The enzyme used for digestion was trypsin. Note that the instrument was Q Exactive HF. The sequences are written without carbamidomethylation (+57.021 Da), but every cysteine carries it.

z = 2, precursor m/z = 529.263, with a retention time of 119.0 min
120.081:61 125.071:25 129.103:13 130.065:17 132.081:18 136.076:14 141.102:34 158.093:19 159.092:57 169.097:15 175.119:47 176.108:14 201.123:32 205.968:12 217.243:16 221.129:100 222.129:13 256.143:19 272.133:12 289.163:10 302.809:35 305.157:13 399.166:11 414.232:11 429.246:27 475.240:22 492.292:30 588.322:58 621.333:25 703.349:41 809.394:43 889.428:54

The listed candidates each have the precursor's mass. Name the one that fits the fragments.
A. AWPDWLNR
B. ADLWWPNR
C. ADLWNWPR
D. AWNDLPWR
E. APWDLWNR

It's E: APWDLWNR. A count of matched b and y ions gives 4 for A, 2 for B, 1 for C, 1 for D and 7 for E.

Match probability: 99%
Marked peaks:
ion	m/z
y(1)	175.119
y(2)	289.163
y(3)	475.240
y(4)	588.322
y(5)	703.349
y(6)	889.428
b(2)	169.097
y(1)-NH3	158.093
y(2)-NH3	272.133
a(2)	141.102
internal PWD	399.166
W immonium	159.092